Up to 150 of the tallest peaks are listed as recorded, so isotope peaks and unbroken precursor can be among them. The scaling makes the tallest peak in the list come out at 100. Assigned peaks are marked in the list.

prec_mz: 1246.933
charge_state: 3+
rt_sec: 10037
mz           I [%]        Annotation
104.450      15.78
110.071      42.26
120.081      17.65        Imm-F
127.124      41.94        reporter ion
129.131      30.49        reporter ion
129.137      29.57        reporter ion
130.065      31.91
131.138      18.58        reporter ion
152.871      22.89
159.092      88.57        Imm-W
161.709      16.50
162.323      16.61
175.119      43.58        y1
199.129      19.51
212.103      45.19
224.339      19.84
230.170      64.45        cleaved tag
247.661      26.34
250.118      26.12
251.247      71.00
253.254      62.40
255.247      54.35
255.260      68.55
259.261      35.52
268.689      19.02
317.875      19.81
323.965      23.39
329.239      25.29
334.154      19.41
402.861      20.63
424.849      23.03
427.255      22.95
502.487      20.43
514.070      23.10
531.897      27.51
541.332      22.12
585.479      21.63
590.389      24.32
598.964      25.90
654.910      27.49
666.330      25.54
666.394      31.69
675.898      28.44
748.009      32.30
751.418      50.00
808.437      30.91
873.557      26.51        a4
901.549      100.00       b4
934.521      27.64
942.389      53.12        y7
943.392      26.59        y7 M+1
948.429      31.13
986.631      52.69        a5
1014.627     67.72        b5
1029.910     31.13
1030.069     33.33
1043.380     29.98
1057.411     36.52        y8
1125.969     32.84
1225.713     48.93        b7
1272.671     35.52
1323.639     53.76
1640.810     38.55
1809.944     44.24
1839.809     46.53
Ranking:
1. (tmt)-GK(tmt)EQIPNYSFWQDFGNLQADGC(cam)NYLC(cam)R [about even, 60%]

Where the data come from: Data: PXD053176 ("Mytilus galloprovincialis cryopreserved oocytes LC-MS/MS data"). Derived from Mytilus galloprovincialis. Conditions of this sample: material: oocytes; multiplexed conditions: seawater control, DMSO 1.5 M, ethylene glycol 1.5 M, each cryoprotectant with flash freezing or monitored slow freezing; fraction: 7. Digestion protease: trypsin. The experiment used LTQ Orbitrap Elite as its mass spectrometer.